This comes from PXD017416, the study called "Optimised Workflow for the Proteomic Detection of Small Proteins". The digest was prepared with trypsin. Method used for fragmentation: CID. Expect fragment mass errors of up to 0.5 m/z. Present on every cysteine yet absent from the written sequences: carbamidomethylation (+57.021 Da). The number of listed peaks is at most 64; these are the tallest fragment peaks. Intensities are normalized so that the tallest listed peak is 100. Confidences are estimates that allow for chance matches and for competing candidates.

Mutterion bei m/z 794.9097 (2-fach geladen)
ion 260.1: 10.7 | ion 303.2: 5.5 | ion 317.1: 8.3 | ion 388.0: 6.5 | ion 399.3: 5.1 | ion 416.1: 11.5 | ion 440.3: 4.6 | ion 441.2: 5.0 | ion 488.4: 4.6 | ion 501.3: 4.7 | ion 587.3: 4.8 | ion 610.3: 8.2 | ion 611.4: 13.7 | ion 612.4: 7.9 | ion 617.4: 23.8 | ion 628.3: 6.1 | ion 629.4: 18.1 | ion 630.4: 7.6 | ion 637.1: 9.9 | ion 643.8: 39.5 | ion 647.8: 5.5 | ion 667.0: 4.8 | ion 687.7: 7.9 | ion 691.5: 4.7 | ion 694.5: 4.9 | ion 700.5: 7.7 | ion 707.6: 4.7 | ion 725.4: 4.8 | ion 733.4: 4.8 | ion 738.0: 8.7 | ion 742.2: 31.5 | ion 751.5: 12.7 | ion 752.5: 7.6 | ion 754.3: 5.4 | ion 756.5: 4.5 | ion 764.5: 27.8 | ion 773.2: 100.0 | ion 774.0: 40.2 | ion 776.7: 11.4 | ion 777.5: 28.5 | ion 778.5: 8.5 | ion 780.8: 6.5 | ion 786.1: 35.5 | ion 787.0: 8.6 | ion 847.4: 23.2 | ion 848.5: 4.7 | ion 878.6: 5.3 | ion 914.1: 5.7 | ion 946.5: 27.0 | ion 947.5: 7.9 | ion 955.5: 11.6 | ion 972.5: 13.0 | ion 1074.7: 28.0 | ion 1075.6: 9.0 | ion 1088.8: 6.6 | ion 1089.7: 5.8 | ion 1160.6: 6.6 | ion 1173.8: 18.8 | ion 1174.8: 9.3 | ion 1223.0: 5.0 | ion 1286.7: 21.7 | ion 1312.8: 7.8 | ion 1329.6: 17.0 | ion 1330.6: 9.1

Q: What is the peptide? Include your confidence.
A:
1. [Carbamyl]-ASDVVKVDDELDLK	85%

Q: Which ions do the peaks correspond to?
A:
- 260.1: y2+
- 317.1: b3+
- 416.1: b4+
- 488.4: y4+
- 587.3: y10++
- 617.4: y5+
- 637.1: y11++
- 694.5: y12++
- 725.4: b7-NH3+
- 738.0: y13++
- 742.2: b7+
- 786.1: p-H2O++
- 847.4: y7+
- 848.5: y7+ isotope
- 946.5: y8+
- 947.5: y8+ isotope
- 955.5: b9-NH3+
- 972.5: b9+
- 1074.7: y9+
- 1075.6: y9+ isotope
- 1173.8: y10+
- 1174.8: y10+ isotope
- 1329.6: b12+
- 1330.6: b12+ isotope

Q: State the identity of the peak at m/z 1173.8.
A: The signal at m/z 1173.8 is annotated y10+: the last 10 residues (VKVDDELDLK), charge 1+.

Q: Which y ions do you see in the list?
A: y2, y4, y5, y7, y8, y9, y10, y11, y12 and y13.